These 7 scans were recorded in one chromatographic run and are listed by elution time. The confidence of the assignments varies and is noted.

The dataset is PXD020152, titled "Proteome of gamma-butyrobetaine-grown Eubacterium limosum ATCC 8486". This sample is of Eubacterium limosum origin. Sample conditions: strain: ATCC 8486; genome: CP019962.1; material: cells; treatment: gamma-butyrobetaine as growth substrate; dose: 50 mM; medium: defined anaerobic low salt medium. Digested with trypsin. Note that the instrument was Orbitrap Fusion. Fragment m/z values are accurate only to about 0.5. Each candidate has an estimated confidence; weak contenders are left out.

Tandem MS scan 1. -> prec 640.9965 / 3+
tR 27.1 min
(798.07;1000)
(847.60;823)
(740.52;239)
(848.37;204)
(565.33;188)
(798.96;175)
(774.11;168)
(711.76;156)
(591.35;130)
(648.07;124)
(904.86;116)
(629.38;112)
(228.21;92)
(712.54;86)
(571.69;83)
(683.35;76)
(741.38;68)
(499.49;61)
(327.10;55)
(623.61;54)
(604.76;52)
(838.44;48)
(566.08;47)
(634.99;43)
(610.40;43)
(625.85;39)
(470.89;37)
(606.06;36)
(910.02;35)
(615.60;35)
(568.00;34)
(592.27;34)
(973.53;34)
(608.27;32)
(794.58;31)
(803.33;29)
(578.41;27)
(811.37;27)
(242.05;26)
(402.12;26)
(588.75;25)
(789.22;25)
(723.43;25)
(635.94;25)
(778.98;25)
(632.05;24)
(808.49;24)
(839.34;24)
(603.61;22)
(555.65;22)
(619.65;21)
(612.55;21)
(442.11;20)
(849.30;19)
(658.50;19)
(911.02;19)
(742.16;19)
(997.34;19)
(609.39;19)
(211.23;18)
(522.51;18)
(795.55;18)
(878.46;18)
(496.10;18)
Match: LNVN[+0.9840]GGAIALGHPVGASGC[+57.0215]R
Posterior probability: 98%
Calculated monoisotopic mass: 1919.9636 Da | Error: +2.1 ppm | Intensity explained: 59% | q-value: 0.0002 | Stretches of unproven order: N4-G5, L10-H12, P13-R20
Fragment assignments:
b2: 228.21
y18+++: 565.33
y12++: 591.35
b7-NH3: 610.40
y13++: 648.07
y14++: 683.35
y15++: 711.76
b8-NH3: 723.43
b8 or y16++: 740.52
y17++: 798.07
y8: 803.33
b9: 811.37
y18++: 847.60
y19++: 904.86

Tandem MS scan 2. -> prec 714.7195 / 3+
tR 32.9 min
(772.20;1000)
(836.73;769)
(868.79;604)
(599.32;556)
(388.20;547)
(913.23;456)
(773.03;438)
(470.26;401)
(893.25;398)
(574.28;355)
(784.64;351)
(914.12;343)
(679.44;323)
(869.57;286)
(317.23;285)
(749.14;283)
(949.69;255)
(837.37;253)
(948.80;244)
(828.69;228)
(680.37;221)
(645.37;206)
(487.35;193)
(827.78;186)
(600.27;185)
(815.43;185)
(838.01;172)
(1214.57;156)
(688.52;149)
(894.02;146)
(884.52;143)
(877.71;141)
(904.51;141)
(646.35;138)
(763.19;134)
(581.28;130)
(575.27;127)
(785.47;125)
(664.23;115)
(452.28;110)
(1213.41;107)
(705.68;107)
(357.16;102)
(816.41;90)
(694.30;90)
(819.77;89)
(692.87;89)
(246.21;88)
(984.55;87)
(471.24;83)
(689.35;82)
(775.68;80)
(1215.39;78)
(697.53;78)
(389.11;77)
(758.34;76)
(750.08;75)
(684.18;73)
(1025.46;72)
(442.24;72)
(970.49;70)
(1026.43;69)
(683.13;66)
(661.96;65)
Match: GSVIIEPTSGN[+0.9840]TGIGLASVAAAR
Posterior probability: 95%
Calculated monoisotopic mass: 2141.1328 Da | Error: +1.8 ppm | Intensity explained: 56% | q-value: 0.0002 | Stretches of unproven order: G1-I4, P7-G13
Fragment assignments:
y2: 246.21
y3: 317.23
b4: 357.16
y4: 388.20
y4 13C: 389.11
a5: 442.24
b5-H2O: 452.28
b5: 470.26
b5 13C: 471.24
y5: 487.35
y6: 574.28
y6 13C: 575.27
b6-H2O: 581.28
b6: 599.32
b6 13C: 600.27
y7: 645.37
b15++: 692.87
y8: 758.34
y17++: 772.20
b17++: 784.64
y9: 815.43
y9 13C: 816.41
y18++: 836.73
b9 or y19-H2O++: 884.52
y19++: 893.25
b20-H2O++: 904.51
b20++: 913.23
b22++: 984.55
b13: 1214.57
b13 13C: 1215.39

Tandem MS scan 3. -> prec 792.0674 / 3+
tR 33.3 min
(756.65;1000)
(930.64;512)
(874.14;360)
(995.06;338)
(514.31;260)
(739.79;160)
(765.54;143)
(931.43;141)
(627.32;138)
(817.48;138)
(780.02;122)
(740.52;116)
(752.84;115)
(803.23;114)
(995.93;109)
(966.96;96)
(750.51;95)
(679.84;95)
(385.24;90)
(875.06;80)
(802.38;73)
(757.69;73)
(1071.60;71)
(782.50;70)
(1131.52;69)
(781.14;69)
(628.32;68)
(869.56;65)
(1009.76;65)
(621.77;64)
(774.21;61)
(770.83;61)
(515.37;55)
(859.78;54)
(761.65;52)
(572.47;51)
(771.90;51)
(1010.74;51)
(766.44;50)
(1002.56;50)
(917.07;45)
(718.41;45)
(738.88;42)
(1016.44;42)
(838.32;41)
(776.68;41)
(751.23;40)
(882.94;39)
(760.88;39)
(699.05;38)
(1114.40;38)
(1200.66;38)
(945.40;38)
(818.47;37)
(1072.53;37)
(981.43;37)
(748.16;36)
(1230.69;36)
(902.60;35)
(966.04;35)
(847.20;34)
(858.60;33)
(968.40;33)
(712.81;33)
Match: SHHNVGGLPEDVDFELIEPLR via the M+1 peak
Posterior probability: 90%
Calculated monoisotopic mass: 2372.1761 Da | Intensity explained: 39% | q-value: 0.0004 | Stretches of unproven order: S1-L8, P9-D11, D13-F14, P19-R21
Fragment assignments:
y3: 385.24
y4: 514.31
y4 13C: 515.37
b12++: 621.77
y5: 627.32
y5 13C: 628.32
y6: 740.52
b14++: 752.84
b8: 802.38
b15++: 817.48
y7: 869.56
b16++: 874.14
b17++: 930.64
b18++: 995.06
y9: 1131.52
y10: 1230.69

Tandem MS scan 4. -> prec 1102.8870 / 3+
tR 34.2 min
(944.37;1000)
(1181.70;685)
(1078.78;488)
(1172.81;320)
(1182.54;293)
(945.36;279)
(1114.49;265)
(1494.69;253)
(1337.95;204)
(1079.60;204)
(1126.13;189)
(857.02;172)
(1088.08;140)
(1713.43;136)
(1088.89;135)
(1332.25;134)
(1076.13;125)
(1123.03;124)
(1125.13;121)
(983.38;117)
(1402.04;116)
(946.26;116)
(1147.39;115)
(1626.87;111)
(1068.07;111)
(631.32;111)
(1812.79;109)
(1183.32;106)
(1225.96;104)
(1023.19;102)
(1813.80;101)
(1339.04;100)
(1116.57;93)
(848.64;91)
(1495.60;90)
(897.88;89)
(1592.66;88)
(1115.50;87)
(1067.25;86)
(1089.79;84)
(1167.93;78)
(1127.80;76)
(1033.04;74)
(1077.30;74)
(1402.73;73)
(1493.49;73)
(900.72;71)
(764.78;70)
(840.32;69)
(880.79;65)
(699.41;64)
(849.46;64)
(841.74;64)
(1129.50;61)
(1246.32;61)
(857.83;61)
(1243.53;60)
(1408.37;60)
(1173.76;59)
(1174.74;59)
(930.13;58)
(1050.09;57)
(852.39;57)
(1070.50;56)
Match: IVLTSEQIEGDADRVSVSYEGLPDDLSVGNK via the M+1 peak
Posterior probability: 90%
Calculated monoisotopic mass: 3304.6311 Da | Intensity explained: 49% | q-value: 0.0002 | Stretches of unproven order: I1-E6, Q7-E9, D11-V15, S18-Y19, P23-L26, S27-V28, G29-K31
Fragment assignments:
y16++: 840.32
b16-H2O++: 848.64
y17-H2O++: 880.79
b17-H2O++: 897.88
y9: 944.37
y9 13C: 945.36
b19-H2O++: 1023.19
b10: 1070.50
y11: 1114.49
y11 13C: 1115.50
b21++: 1125.13
y22++: 1147.39
b22-H2O++: 1172.81
b22++: 1181.70
y12: 1243.53
y25++: 1332.25
b26++: 1402.04
y14: 1493.49
b28++: 1494.69
y15: 1592.66
b15: 1626.87
b17: 1812.79
b17 13C: 1813.80

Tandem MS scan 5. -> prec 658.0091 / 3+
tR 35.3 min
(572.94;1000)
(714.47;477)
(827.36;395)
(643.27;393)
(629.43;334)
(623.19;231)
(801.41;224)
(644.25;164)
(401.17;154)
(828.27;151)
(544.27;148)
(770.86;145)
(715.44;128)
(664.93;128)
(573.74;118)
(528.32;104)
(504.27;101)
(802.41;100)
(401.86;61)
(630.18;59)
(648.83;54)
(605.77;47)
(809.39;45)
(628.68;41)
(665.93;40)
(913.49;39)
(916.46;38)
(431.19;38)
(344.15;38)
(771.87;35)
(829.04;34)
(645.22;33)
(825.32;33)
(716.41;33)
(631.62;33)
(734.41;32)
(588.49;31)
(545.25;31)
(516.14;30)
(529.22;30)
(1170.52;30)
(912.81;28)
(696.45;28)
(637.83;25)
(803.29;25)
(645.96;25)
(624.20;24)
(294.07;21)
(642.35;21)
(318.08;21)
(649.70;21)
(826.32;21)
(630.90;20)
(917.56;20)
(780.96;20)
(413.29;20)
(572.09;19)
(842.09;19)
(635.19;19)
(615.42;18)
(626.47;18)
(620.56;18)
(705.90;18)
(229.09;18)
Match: DSDIIVAINNDPEAPIFK via the M+1 peak
Posterior probability: 99%
Calculated monoisotopic mass: 1969.9997 Da | Intensity explained: 71% | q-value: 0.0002 | Stretches of unproven order: D1-D3, P12-A14, P15-I16, F17-K18
Fragment assignments:
y2: 294.07
b3: 318.08
y7++: 401.17
b4: 431.19
y4: 504.27
b10++: 528.32
b5: 544.27
b5 13C: 545.25
y10++: 572.94
y11++: 629.43
b6: 643.27
b6 13C: 644.25
y12++: 664.93
y13++: 714.47
b14++: 734.41
y14++: 770.86
y7: 801.41
y7 13C: 802.41
b8-H2O: 809.39
b8 or y15++: 827.36
y8: 916.46
y8 13C: 917.56
b11: 1170.52

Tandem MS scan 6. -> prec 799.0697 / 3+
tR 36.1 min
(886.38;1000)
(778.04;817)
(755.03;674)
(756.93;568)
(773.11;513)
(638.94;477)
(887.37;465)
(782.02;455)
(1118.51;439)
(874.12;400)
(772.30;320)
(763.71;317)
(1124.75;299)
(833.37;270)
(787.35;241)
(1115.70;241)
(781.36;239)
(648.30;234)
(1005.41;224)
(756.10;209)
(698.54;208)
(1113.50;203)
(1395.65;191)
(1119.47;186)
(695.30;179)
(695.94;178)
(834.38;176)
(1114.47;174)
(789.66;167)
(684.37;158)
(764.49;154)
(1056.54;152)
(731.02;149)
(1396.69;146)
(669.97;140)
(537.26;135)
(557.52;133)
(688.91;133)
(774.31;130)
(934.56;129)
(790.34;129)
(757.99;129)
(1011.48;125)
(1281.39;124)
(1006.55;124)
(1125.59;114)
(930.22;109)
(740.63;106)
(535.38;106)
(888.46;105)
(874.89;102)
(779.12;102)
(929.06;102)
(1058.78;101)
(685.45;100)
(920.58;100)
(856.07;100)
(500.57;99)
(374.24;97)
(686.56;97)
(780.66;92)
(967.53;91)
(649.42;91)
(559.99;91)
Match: IEEYLGQTAIYGGIN[+0.9840]SFYNLK via the M+1 peak
Posterior probability: 85%
Competing matches: IEEYLGQTAIYGGINSFYN[+0.9840]LK via the M+1 peak, 5%
Calculated monoisotopic mass: 2393.1791 Da | Intensity explained: 58% | Stretches of unproven order: I1-L5, G6-Q7, N15-S16, N19-L20
Fragment assignments, taking the likeliest candidate:
y3: 374.24
y4: 537.26
y10++: 557.52
b10++: 559.99
y11++: 638.94
b5: 648.30
b5 13C: 649.42
b12++: 669.97
y5: 684.37
y12++: 695.30
b13++: 698.54
y13++: 731.02
b14++: 755.03
y14-H2O++: 772.30
y14++: 781.36
b7: 833.37
b7 13C: 834.38
b16++: 856.07
y16++: 874.12
y7: 886.38
y7 13C: 887.37
b17-H2O++: 920.58
b9: 1005.41
b9 13C: 1006.55
y9: 1056.54
y10: 1113.50
y10 13C: 1114.47
b20-H2O++: 1115.70
b10: 1118.51
b10 13C: 1119.47
b20++: 1124.75
b13: 1395.65
b13 13C: 1396.69

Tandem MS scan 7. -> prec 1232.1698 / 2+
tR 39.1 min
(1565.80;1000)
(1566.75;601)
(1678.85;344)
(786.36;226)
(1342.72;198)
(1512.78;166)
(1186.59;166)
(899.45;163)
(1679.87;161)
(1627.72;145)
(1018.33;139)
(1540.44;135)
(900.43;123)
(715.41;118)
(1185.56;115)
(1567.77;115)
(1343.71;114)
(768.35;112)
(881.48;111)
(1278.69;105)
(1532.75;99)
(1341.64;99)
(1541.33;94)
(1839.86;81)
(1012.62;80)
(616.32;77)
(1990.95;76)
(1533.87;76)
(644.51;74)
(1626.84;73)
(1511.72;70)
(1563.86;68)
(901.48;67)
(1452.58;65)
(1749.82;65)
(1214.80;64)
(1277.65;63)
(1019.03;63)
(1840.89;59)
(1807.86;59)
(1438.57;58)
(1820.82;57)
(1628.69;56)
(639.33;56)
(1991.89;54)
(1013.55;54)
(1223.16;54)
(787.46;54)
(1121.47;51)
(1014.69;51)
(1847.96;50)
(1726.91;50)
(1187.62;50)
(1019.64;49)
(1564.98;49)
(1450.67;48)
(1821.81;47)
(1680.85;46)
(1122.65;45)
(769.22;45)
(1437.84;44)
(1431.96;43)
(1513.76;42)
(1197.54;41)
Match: VQAEPVLVDGLGVGDIGN[+0.9840]IVLNDR
Posterior probability: 70%
Competing matches: VQAEPVLVDGLGVGDIGNIVLNDR via the M+1 peak, 15%
Fragment assignments, taking the likeliest candidate:
y5: 616.32
y8: 901.48
b11: 1121.47
b11 13C: 1122.65
y11: 1186.59
y11 13C: 1187.62
parent-H2O++: 1223.16
b13: 1277.65
y13: 1342.72
y13 13C: 1343.71
y14-H2O: 1437.84
y15: 1512.78
y15 13C: 1513.76
y16: 1627.72
y16 13C: 1628.69
y17: 1726.91
y18: 1839.86
y18 13C: 1840.89
b19: 1847.96